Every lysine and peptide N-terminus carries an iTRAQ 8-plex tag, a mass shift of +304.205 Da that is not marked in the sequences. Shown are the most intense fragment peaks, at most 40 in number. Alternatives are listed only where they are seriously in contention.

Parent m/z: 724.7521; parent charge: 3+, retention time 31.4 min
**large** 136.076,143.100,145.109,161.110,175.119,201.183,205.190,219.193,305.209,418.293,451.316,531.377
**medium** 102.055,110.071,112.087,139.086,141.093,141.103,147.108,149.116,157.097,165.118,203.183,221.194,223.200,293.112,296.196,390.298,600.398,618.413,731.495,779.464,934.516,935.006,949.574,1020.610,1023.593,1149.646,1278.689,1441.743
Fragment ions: [(175.119, "y1 +R"), (779.464, "y4 +GKD"), (949.574, "y6 +GI"), (1020.610, "y7 +A"), (1149.646, "y8 +E"), (1278.689, "y9 +E"), (1441.743, "y10 +Y"), (418.293, "b1 +L"), (531.377, "b2 +I"), (618.413, "b3 +S"), (731.495, "b4 +L"), (1023.593, "b6 +YE"), (600.398, "b3-H2O"), (390.298, "a1"), (102.055, "E immonium"), (112.087, "R-NH3 immonium"), (136.076, "Y immonium"), (305.209, "intact tag")]
Peptide call: LISLYEEAGIGKDR 0.99
Modifications: only the fixed ones | Chemical formula: C83[13C]14H162N24[15N]2O29 | Calculated mass: 2171.2411 Da | Mass error: -3.1 ppm | Intensity explained: 42% | Backbone bonds with an ion: 10 of 13 | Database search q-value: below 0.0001 | From protein: Transaldolase (A0A3Q1EC85) | Location: 126-139 | Neutral mass: 2171.234 Da

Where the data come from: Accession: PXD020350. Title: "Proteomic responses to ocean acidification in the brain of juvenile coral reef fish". This one is from Acanthochromis polyacanthus. Sample conditions: material: whole brain; time: juvenile, 5 weeks old; extract: protein, tryptic peptides, SCX fractionated; mixed channels: control and elevated CO2 (short-term, long-term, inter-generational) for sensitive and tolerant parental phenotypes. Digested with trypsin. Source instrument: Q Exactive HF.